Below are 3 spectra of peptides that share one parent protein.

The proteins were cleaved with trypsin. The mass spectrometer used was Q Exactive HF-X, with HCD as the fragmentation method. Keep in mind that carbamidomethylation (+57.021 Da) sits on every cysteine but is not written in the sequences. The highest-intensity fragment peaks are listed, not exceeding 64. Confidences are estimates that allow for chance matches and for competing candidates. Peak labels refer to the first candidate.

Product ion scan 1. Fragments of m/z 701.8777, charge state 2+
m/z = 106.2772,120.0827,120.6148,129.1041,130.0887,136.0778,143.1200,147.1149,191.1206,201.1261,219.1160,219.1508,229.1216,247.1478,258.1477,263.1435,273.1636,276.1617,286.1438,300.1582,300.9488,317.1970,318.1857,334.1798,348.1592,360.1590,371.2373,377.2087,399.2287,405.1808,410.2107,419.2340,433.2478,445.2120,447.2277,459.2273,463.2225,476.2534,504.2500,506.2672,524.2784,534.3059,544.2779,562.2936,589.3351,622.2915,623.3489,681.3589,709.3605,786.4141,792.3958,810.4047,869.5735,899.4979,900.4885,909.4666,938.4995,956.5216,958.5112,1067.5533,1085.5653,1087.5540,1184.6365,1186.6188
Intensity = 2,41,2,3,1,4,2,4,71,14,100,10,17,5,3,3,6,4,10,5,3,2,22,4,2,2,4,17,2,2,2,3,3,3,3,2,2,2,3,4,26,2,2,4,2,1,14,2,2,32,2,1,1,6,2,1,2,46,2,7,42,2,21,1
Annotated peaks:
ion	m/z
b2	219.12
a2	191.12
y8	956.52
y9	1085.57
imm(F)	120.08
y6	786.41
y4	524.28
b3	318.19
y10	1184.64
int(VE)	229.12
y3	377.21
int(VE-CO)	201.13
y5	623.35
int(FV-CO)	219.15
int(VEG)	286.14
y9-H2O	1067.55
y7	899.50
int(FV)	247.15
int(EGI)	300.16
y1	147.11
imm(Y)	136.08
int(GIY)	334.18
y4-H2O	506.27
y2	276.16
a4	419.23
y2-H2O	258.15
int(YV)	263.14
b5	504.25
y1-H2O	129.10
b4	447.23
int(GIYV)	433.25
int(EGIY)	463.22
int(VEGI)	399.23
a5	476.25
int(YVF)	410.21
y1-NH3	130.09
Putative peptide: AFVEGIYVFTEK
Estimated confidence: very high, 99%

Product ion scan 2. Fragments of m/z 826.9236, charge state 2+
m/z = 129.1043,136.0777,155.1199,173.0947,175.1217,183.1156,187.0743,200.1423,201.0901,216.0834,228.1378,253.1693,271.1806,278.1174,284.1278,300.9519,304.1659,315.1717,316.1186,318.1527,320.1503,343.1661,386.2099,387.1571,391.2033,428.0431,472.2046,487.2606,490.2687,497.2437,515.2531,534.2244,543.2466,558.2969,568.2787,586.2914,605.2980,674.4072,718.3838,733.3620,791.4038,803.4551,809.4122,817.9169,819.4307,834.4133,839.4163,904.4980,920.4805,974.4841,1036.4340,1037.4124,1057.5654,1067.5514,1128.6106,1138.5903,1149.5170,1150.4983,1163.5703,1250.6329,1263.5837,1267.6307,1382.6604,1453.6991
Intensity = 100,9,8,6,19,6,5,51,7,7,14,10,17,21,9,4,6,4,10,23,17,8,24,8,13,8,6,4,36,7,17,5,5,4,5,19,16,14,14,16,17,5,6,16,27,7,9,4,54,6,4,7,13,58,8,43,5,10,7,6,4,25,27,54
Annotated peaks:
ion	m/z
y9	1067.55
y8	920.48
y13	1453.70
b2	200.14
y10	1138.59
y4	490.27
y12	1382.66
y7	819.43
y11	1267.63
b4	386.21
b6	586.29
y1	175.12
b3	271.18
y14++	791.40
b5	515.25
y5	605.30
b7	733.36
precursor-H2O++	817.92
y6	718.38
b3-H2O	253.17
int(ADE)	316.12
int(ADEA)	387.16
b5-H2O	497.24
b11	1163.57
int(EA)	201.09
b8	834.41
y2	304.17
int(EA-CO)	173.09
b2-NH3	183.12
b6-H2O	568.28
int(AD)	187.07
int(KAD)	315.17
a5	487.26
a6	558.30
Putative peptide: AKADEAFTTLDSVER
Estimated confidence: very high, 99%

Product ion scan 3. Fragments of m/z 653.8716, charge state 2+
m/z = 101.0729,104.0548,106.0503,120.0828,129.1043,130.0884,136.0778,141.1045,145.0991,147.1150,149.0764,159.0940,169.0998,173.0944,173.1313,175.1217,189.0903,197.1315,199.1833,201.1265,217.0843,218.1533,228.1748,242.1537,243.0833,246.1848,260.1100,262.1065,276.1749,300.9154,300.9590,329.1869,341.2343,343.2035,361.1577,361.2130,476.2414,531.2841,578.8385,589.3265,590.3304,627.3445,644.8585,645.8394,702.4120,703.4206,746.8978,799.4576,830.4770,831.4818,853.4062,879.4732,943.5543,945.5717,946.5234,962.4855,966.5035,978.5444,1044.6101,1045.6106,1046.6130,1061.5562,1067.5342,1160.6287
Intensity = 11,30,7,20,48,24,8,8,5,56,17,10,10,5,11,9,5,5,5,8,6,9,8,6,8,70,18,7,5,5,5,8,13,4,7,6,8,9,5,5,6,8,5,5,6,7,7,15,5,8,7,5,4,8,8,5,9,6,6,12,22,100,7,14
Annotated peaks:
ion	m/z
b9	1061.56
y2	246.18
y1	147.12
y1-H2O	129.10
y1-NH3	130.09
imm(F)	120.08
b7	799.46
b10	1160.63
b3	341.23
y8	966.50
b9++	531.28
b8	946.52
y2-H2O	228.17
y3	361.21
int(PV)	197.13
y3-H2O	343.20
Putative peptide: IARPVDFFDVK
Estimated confidence: very high, 99%
Likely co-fragmented peptide: MQTLQLIEEAK (2+), giving y2 218.15, b2 260.11, b3 361.16, y4 476.24, y5 589.33, y6 702.41, y7 830.48, y8 943.55, y9 1044.61

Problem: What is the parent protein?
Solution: Phenylalanine--tRNA ligase beta subunit (pheT, A0A1D2L887, Brochothrix thermosphacta).

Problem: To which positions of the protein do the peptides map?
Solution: AFVEGIYVFTEK (136-147), AKADEAFTTLDSVER (291-305), IARPVDFFDVK (616-626).

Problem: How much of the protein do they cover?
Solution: 38 of 802 amino acid residues (5%).